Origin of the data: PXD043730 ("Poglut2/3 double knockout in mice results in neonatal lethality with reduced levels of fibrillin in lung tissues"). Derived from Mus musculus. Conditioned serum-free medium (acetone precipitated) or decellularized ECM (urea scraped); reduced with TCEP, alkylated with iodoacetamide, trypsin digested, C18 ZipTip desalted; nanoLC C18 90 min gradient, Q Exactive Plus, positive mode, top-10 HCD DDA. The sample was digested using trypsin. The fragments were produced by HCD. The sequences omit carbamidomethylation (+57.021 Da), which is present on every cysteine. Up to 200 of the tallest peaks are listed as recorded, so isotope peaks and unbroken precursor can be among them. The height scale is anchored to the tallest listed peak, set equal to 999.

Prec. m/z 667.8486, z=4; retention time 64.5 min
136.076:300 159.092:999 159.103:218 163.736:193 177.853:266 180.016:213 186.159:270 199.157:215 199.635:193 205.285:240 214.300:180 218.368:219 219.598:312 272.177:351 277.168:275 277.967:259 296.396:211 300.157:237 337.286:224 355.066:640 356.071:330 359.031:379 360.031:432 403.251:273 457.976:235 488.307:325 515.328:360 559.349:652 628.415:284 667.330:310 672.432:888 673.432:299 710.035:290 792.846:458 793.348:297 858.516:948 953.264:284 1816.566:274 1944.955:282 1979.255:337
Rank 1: LRLDSNALHCDCEILWLADLLK (weak)
Observed mass: 2667.365 Da
Peak identities: [(159.092, "imm(W)"), (300.157, "LAD internal"), (488.307, "y4"), (559.349, "y5"), (672.432, "y6"), (673.432, "y6 isotope"), (792.846, "b13++"), (793.348, "b13++ isotope"), (858.516, "y7")]